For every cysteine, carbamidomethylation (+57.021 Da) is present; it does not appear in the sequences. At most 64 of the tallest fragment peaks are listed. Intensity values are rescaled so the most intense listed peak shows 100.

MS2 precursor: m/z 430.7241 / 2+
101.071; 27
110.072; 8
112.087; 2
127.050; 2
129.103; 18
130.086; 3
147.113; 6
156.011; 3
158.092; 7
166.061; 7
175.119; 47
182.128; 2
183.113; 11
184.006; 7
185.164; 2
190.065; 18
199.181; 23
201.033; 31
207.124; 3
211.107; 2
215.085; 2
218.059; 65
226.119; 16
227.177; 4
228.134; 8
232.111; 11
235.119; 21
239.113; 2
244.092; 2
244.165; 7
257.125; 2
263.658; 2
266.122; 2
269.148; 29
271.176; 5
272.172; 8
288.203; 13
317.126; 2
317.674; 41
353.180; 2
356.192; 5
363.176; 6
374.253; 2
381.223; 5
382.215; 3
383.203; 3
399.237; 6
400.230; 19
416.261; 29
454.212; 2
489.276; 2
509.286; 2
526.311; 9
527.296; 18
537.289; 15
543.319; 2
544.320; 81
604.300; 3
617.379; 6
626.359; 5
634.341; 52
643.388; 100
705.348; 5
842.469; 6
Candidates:
* GCVQQLR	99%
Precursor mass error: +0.3 ppm
Share of listed intensity explained: 52%
Bonds covered: 5 of 6
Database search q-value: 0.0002
Stretches of unproven order: G1-C2
Peaks accounted for: y1 = 175.119, y2 = 288.203, y3 = 416.261, y4 = 544.320, y5 = 643.388, b2 = 218.059, b3 = 317.126, y1-NH3 = 158.092, y2-NH3 = 271.176, y3-NH3 = 399.237, y4-H2O = 526.311, y4-NH3 = 527.296, y5-NH3 = 626.359, a2 = 190.065, VQ internal = 228.134, QQ internal = 257.125, VQQ internal = 356.192, Imm-Q = 101.071, Imm-R-NH3 = 112.087

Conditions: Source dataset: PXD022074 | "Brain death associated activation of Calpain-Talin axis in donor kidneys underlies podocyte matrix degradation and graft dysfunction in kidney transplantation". Derived from Homo sapiens. The sample: run type: fraction series; material: kidney cortex biopsy, pooled; fraction: gel slice 14. Proteins were cut into peptides with trypsin. Analysis was carried out on Q Exactive HF.